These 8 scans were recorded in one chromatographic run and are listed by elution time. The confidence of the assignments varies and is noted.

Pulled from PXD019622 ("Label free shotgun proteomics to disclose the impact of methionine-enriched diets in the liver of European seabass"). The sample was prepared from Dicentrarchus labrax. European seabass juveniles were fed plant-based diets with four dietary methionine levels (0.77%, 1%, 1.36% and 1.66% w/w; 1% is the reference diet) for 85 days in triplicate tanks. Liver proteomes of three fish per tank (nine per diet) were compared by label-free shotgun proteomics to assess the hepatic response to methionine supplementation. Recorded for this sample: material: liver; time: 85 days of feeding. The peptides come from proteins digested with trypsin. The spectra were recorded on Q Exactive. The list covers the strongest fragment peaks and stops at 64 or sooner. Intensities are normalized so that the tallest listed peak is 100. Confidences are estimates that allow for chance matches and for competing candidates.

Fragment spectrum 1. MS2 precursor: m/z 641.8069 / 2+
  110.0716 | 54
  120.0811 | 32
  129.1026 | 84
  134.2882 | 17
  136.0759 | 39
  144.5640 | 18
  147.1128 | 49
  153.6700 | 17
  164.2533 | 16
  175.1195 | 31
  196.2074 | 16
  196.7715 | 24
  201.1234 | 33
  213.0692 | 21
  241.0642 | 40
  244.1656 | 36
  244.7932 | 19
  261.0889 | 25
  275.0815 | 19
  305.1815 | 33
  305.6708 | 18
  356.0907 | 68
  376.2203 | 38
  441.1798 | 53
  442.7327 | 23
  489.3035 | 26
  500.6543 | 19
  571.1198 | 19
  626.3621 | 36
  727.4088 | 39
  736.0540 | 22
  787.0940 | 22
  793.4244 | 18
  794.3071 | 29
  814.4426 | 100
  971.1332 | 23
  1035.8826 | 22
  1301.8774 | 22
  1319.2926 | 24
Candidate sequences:
1) C[Pyro-carbamidomethyl]PDISTHLAGTK (prob. 0.75)
Assignments: 814.4426 [y8], 129.1026 [y1-H2O], 356.0907 [b3], 110.0716 [immonium H], 147.1128 [y1], 241.0642 [b2], 727.4088 [y7], 376.2203 [y4], 626.3621 [y6], 201.1234 [internal-IS], 305.1815 [y3], 794.3071 [b7], 489.3035 [y5], 213.0692 [a2]

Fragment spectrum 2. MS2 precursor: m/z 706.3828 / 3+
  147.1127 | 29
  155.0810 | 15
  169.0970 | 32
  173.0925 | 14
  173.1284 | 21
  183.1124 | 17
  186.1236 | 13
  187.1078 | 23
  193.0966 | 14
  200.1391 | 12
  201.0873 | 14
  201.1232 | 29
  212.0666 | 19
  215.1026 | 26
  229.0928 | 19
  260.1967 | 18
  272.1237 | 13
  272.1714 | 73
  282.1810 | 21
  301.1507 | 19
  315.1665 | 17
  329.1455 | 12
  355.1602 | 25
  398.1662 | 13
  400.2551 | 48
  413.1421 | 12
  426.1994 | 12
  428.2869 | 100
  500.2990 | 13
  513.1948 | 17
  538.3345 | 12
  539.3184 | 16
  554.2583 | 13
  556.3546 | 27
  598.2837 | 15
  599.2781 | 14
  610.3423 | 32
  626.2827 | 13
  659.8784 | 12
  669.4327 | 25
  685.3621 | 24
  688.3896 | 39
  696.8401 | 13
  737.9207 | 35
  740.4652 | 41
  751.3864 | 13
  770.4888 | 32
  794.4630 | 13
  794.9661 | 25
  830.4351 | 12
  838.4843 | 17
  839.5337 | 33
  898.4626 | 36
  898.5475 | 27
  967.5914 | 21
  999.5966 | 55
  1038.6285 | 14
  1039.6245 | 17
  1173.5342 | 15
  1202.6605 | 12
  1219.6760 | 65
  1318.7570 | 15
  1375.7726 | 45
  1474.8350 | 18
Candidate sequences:
1) VN[Deamidated]NNSLVGVGYTQTLRPGVK (prob. 0.95)
Modifications: deamidation on N2
Theoretical neutral mass: 2116.1277 Da
Precursor error: -0.5 ppm
Taxon: Dicentrarchus labrax
Assignments: 1219.6760 [y11], 999.5966 [y9], 400.2551 [y4], 1375.7726 [y13], 688.3896 [y13²⁺], 898.4626 [b9], 737.9207 [y14²⁺], 770.4888 [y7], 610.3423 [y11²⁺], 201.1232 [internal-SL], 147.1127 [y1], 556.3546 [y5], 898.5475 [y8], 215.1026 [b2], 669.4327 [y6], 187.1078 [a2], 173.1284 [internal-SL-CO], 301.1507 [a3], 229.0928 [internal-NN], 1474.8350 [y14], 183.1124 [internal-SL-H2O], 315.1665 [internal-NSL], 513.1948 [b5-NH3], 1318.7570 [y12], 155.0810 [internal-PG], 626.2827 [b6-NH3], 500.2990 [y9²⁺], 794.4630 [y15²⁺], 1202.6605 [y11-NH3], 659.8784 [y12²⁺], 329.1455 [b3]

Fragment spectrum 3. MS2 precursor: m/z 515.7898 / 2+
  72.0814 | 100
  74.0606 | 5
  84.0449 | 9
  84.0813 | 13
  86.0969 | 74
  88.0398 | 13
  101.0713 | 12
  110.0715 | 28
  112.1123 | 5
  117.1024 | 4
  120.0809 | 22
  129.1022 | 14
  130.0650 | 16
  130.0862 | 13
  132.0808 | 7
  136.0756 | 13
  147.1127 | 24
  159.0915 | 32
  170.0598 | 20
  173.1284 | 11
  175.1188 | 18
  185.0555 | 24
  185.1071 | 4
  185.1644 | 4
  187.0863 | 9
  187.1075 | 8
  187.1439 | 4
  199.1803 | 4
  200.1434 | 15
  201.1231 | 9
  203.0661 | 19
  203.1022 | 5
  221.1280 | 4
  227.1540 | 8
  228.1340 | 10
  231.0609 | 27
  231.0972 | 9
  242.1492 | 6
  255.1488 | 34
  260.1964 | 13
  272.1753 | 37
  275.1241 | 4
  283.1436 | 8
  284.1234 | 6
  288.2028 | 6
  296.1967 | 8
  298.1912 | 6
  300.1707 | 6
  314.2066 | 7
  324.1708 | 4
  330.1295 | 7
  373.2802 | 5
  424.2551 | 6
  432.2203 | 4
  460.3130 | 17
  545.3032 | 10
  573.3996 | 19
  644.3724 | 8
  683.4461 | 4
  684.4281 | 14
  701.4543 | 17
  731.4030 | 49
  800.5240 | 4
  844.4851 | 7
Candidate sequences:
1) DDVQLSLIK (prob. 0.90)
Modifications: none
Theoretical neutral mass: 1029.5706 Da
Precursor error: -5.4 ppm
Taxon: Dicentrarchus labrax
Assignments: 72.0814 [immonium V], 86.0969 [immonium L/I], 231.0609 [b2], 147.1127 [y1], 203.0661 [a2], 573.3996 [y5], 460.3130 [y4], 701.4543 [y6], 129.1022 [y1-H2O], 684.4281 [y6-NH3], 260.1964 [y2], 88.0398 [a1], 84.0813 [immonium K-NH3], 130.0862 [y1-NH3], 101.0713 [immonium Q], 84.0449 [immonium Q-NH3], 296.1967 [internal-LSL-H2O], 330.1295 [b3], 314.2066 [internal-LSL], 373.2802 [y3], 800.5240 [y7], 683.4461 [y6-H2O]

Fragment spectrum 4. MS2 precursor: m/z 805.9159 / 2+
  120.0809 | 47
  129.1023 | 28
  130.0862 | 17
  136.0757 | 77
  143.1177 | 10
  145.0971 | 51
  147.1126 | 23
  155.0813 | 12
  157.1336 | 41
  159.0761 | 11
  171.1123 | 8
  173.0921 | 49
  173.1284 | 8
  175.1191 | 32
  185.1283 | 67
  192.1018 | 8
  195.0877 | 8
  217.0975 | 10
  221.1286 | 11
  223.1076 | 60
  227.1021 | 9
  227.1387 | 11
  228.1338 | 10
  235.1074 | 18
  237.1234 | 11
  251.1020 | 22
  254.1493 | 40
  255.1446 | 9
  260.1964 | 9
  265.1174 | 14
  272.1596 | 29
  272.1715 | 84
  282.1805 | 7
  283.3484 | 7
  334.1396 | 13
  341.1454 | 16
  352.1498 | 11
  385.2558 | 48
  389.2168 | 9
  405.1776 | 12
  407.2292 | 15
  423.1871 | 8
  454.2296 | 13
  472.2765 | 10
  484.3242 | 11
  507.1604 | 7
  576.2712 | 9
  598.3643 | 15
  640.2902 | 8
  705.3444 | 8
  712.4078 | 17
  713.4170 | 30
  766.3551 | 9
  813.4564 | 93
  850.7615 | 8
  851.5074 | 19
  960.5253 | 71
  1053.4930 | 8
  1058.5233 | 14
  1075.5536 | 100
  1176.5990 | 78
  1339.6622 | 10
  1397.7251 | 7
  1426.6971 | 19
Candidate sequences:
1) IASYTN[Deamidated]FTNNVLPR (prob. 0.99)
Modifications: deamidation on N6
Theoretical neutral mass: 1609.8100 Da
Precursor error: +4.5 ppm
Taxon: Dicentrarchus labrax
Assignments: 1075.5536 [y9], 813.4564 [y7], 272.1715 [y2], 1176.5990 [y10], 136.0757 [immonium Y], 960.5253 [y8], 185.1283 [b2], 223.1076 [internal-SY-CO], 385.2558 [y3], 120.0809 [immonium F], 157.1336 [a2], 254.1493 [b3-H2O], 175.1191 [y1], 272.1596 [b3], 251.1020 [internal-SY], 1426.6971 [y12], 712.4078 [y6], 598.3643 [y5], 407.2292 [y7²⁺], 265.1174 [internal-YT], 1058.5233 [y9-NH3], 334.1396 [internal-SYT-H2O], 159.0761 [internal-AS], 237.1234 [internal-YT-CO], 352.1498 [internal-SYT], 484.3242 [y4], 1339.6622 [b12], 255.1446 [y2-NH3], 423.1871 [internal-ASYT], 705.3444 [y12-NH3²⁺]

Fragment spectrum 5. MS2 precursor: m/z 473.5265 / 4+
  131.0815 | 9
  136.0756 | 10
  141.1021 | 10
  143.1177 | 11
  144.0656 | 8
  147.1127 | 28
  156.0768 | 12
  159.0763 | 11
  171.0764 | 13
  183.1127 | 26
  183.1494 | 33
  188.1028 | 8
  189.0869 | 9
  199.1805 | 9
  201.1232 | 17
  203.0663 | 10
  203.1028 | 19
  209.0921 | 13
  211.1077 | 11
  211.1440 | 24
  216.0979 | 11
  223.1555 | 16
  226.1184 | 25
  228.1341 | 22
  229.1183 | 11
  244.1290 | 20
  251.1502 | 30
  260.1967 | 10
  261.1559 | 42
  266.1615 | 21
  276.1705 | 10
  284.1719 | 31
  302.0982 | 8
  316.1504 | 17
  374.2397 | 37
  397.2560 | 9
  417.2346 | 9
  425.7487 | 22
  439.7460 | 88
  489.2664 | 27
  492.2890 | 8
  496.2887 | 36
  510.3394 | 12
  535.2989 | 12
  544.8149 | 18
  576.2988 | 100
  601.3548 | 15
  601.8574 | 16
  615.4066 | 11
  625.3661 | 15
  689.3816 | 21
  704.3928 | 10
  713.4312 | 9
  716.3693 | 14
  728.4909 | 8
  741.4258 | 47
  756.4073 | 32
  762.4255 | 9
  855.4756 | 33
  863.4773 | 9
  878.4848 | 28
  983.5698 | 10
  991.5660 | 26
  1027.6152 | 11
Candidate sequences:
1) KTGGLGNIHIPLLSDLNK picked at isotope +1 (prob. 0.99)
Modifications: none
Theoretical neutral mass: 1889.0734 Da
Assignments: 576.2988 [y5], 439.7460 [b9²⁺], 741.4258 [b8], 261.1559 [y2], 374.2397 [y3], 496.2887 [b10²⁺], 183.1494 [internal-IP-CO], 251.1502 [internal-IH], 878.4848 [b9], 147.1127 [y1], 489.2664 [y4], 183.1127 [internal-LS-H2O], 991.5660 [b10], 211.1440 [internal-IP], 228.1341 [internal-NI], 689.3816 [y6], 244.1290 [y2-NH3], 544.8149 [b11²⁺], 201.1232 [internal-LS], 316.1504 [internal-LSD], 223.1555 [internal-IH-CO], 601.8574 [b12²⁺ iso1], 601.3548 [b12²⁺], 216.0979 [internal-TGG], 159.0763 [internal-TG], 229.1183 [internal-DL], 203.0663 [internal-SD], 713.4312 [a8], 131.0815 [y2²⁺]

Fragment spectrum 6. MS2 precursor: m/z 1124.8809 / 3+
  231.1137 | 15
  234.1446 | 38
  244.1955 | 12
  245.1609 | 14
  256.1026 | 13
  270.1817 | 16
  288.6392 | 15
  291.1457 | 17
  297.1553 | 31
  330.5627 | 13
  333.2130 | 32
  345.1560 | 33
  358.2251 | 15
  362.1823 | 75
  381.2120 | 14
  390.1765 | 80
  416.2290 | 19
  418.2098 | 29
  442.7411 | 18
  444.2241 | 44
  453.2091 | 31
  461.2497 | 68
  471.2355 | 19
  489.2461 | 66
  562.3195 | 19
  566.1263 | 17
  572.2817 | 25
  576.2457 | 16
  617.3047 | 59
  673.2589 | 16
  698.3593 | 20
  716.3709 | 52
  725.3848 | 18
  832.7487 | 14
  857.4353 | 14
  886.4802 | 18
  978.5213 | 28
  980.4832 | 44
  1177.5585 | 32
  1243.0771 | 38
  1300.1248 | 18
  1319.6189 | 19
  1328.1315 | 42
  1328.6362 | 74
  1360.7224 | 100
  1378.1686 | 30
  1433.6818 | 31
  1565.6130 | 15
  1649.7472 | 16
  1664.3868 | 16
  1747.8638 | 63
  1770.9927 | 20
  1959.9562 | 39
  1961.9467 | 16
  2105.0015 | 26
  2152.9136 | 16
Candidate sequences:
1) AGGGFVQVGIMSYGSPN[Deamidated]GC[Carbamidomethyl]GLPERPGVYTQVSK picked at isotope +2 (prob. 0.90)
Modifications: deamidation on N17 and carbamidomethylation on C19
Theoretical neutral mass: 3369.6122 Da
Taxon: Dicentrarchus labrax
Assignments: 1360.7224 [y12], 390.1765 [b5], 362.1823 [a5], 1328.6362 [y25²⁺ iso1], 461.2497 [a6], 489.2461 [b6], 617.3047 [b7], 716.3709 [b8], 980.4832 [y18²⁺], 1328.1315 [y25²⁺], 1959.9562 [y18], 234.1446 [y2], 1243.0771 [y23²⁺], 1177.5585 [y22²⁺], 333.2130 [y3], 978.5213 [y9], 698.3593 [b8-H2O], 471.2355 [b6-H2O], 1319.6189 [y25-NH3²⁺], 562.3195 [y5], 725.3848 [y6], 886.4802 [b10], 270.1817 [internal-VGI]

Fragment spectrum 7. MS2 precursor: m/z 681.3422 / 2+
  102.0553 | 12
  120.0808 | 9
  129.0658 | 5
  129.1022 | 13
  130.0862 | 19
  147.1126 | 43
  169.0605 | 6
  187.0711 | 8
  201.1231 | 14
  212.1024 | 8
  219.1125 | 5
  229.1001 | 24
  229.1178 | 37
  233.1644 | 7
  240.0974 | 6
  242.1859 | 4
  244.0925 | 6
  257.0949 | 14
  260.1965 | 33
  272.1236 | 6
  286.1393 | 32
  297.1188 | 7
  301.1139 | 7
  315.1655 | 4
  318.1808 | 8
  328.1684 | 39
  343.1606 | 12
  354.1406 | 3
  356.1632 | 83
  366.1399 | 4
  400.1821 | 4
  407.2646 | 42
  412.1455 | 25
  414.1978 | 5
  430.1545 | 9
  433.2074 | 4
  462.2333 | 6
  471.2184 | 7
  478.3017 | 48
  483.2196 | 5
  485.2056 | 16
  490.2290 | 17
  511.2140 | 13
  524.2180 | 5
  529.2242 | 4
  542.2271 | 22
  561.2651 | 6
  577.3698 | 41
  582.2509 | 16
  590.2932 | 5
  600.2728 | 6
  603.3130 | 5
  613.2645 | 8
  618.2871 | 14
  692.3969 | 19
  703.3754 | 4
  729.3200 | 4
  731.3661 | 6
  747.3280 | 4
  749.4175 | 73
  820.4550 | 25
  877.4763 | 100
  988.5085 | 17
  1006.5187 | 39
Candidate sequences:
1) C[Pyro-carbamidomethyl]LVEGAGDVAFIK (prob. 0.75)
Assignments: 877.4763 [y9], 356.1632 [b3], 749.4175 [y7], 478.3017 [y4], 147.1126 [y1], 407.2646 [y3], 577.3698 [y5], 1006.5187 [y10], 328.1684 [a3], 229.1178 [internal-VE], 260.1965 [y2], 286.1393 [internal-VEG], 820.4550 [y8], 229.1001 [a2], 542.2271 [b5], 130.0862 [y1-NH3], 692.3969 [y6], 988.5085 [y10-H2O], 485.2056 [b4], 201.1231 [internal-VE-CO], 257.0949 [b2], 129.1022 [y1-H2O], 343.1606 [internal-AGDV], 102.0553 [immonium E], 120.0808 [immonium F], 187.0711 [internal-EG], 318.1808 [internal-VAF], 613.2645 [b6], 301.1139 [internal-GAGD], 169.0605 [internal-EG-H2O], 272.1236 [internal-GDV], 244.0925 [internal-AGD], 219.1125 [internal-AF], 524.2180 [b5-H2O], 129.0658 [internal-GA], 433.2074 [internal-DVAF], 242.1859 [y2-H2O]

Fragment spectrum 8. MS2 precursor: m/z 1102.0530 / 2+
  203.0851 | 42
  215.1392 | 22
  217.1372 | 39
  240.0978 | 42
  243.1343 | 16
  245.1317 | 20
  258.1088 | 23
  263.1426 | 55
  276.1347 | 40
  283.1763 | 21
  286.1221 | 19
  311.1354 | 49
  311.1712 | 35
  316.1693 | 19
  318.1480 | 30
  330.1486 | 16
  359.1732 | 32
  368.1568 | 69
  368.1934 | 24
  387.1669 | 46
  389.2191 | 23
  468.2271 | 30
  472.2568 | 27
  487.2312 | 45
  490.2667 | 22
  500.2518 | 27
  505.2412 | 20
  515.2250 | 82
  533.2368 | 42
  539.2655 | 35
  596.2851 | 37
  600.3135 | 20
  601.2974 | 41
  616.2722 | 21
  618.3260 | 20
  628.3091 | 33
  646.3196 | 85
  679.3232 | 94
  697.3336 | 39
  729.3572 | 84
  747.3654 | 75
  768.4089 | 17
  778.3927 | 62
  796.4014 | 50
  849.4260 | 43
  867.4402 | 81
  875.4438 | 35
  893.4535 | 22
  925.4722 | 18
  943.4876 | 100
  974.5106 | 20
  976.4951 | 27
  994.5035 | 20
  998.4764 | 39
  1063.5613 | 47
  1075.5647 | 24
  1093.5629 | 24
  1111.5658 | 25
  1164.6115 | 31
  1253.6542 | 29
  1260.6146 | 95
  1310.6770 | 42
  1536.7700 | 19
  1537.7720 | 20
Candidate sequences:
1) EQAGFITPVPGGVGPMTVAMLM (prob. 0.90)
Modifications: none
Theoretical neutral mass: 2202.0887 Da
Precursor error: +1.2 ppm
Specificity: one end was not made by the enzyme
Assignments: 943.4876 [b9], 1260.6146 [y13], 646.3196 [b6], 729.3572 [b7-H2O], 515.2250 [b5-H2O], 747.3654 [b7], 368.1568 [b4-H2O], 263.1426 [y2], 311.1354 [b3-H2O], 387.1669 [internal-GPMT], 533.2368 [b5], 1310.6770 [b14], 240.0978 [b2-H2O], 276.1347 [internal-AGF], 311.1712 [internal-VPGG], 628.3091 [b6-H2O], 1253.6542 [b13], 500.2518 [internal-PMTVA], 368.1934 [internal-PGGVG], 258.1088 [b2], 389.2191 [internal-AGFI], 618.3260 [a6], 245.1317 [y2-H2O], 505.2412 [a5], 286.1221 [internal-GPM], 316.1693 [internal-AML], 925.4722 [b9-H2O], 330.1486 [internal-PMT]